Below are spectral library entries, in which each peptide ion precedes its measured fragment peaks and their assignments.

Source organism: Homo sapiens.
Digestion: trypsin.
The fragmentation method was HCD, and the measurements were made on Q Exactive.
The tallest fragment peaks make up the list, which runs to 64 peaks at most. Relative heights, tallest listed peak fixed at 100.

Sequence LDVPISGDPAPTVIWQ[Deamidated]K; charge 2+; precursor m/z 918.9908
102.055	6	?
110.071	17	?
120.081	19	?
129.102	35	y1-H2O+
130.086	10	y1-NH3+
136.075	15	?
147.113	17	y1+
175.119	10	?
183.149	70	?
185.165	12	?
197.128	9	?
201.123	13	a2+
211.144	37	?
213.159	19	?
229.118	29	b2+
258.144	10	y2-H2O+
276.154	7	y2+
280.166	12	PIS-H2O internal
284.124	7	DPA internal
298.176	24	PIS internal
326.170	8	?
326.243	8	?
328.186	8	b3+
340.150	6	?
411.259	8	PTVI internal
416.260	9	?
425.240	12	b4+
462.235	26	y3+
466.265	7	PAPTV internal
470.224	55	PISGD internal
473.250	10	?
497.767	6	?
533.286	10	?
575.318	20	y4+
579.351	15	PAPTVI internal
588.308	14	?
638.314	10	?
661.299	6	?
716.402	8	?
737.739	57	?
738.073	61	?
738.409	33	?
755.400	19	y14++
778.367	6	?
798.412	12	?
838.433	9	?
872.486	41	y7+
886.511	12	?
894.466	6	?
905.906	10	?
910.478	8	prec-NH3++
935.483	7	?
961.484	6	?
1006.480	6	?
1015.551	8	?
1040.575	100	y9+
1048.558	7	?
1083.575	6	?
1128.632	7	?
1155.597	8	y10+
1212.626	19	y11+
1299.659	56	y12+
1412.739	9	y13+
1509.788	15	y14+
Confidence: high

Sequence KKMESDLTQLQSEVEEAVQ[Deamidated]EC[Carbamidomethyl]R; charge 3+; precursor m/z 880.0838
101.071	13	Imm-Q
102.055	15	Imm-E
110.071	11	?
120.081	28	?
129.102	28	b2++
136.076	10	?
147.113	10	?
167.081	8	?
169.097	8	?
175.119	11	y1+
185.092	8	?
201.123	15	DL-CO internal
217.082	11	ES internal
225.098	38	?
229.118	15	DL internal
230.113	13	TQ internal
242.150	15	QL internal
284.124	44	?
294.120	12	?
307.143	12	?
335.149	20	y2+
369.212	15	?
385.128	12	?
397.208	11	?
407.203	10	?
464.191	20	y3+
531.268	17	b9++
587.811	15	b10++
593.233	42	y4+
607.283	8	?
651.839	15	b11++
686.348	8	b12-H2O++
692.301	39	y5+
695.353	9	b12++
706.349	8	?
719.340	11	b6+
736.367	8	?
737.368	8	?
750.871	11	b13-H2O++
759.876	16	b13++
763.339	59	y6+
809.411	8	b14++
832.422	17	b7+
833.910	8	?
834.413	12	?
835.410	13	?
865.408	12	?
892.380	59	y7+
933.470	18	b8+
964.474	8	?
965.474	9	?
1003.412	10	y8-H2O+
1020.439	9	?
1021.423	100	y8+
1033.012	9	?
1061.528	34	b9+
1120.493	60	y9+
1174.614	28	b10+
1249.535	28	y10+
1302.673	12	b11+
1336.568	71	y11+
1447.601	11	y12-NH3+
1464.625	20	y12+
1668.820	9	?
Confidence: high

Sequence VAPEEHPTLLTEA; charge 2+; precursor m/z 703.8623
102.055	29	Imm-E
110.071	16	Imm-H
120.081	10	?
129.102	45	?
130.086	7	?
136.076	11	?
143.118	54	a2+
147.113	12	?
171.113	41	b2+
175.119	15	?
197.128	9	?
201.087	100	y2-H2O+
203.102	26	?
213.087	12	?
219.097	17	y2+
227.102	10	?
231.097	70	?
288.203	52	?
302.134	10	y3-H2O+
320.145	26	y3+
337.150	8	?
346.156	9	?
356.145	10	PEE internal
393.692	23	?
402.697	25	?
425.275	7	PTLL internal
445.242	12	?
459.239	23	?
465.208	11	EHPT internal
491.752	7	?
493.203	38	PEEH internal
500.758	87	?
509.763	17	?
545.795	8	?
551.281	7	?
565.280	14	?
574.285	14	?
609.802	14	y11-H2O++
635.313	10	a6+
659.334	33	b12++
663.307	27	b6+
691.302	10	PEEHPT internal
744.411	11	y7+
776.392	10	?
786.377	10	?
804.387	50	?
889.476	12	?
899.460	9	?
917.471	64	?
946.497	9	a9+
956.481	9	b9-H2O+
974.493	30	b9+
988.507	10	?
1000.508	46	?
1018.518	31	?
1059.594	9	?
1087.577	35	b10+
1129.552	10	?
1147.561	13	?
1170.612	23	b11-H2O+
1188.626	9	b11+
1206.678	11	?
1218.604	8	y11-H2O+
1236.608	43	y11+
Confidence: high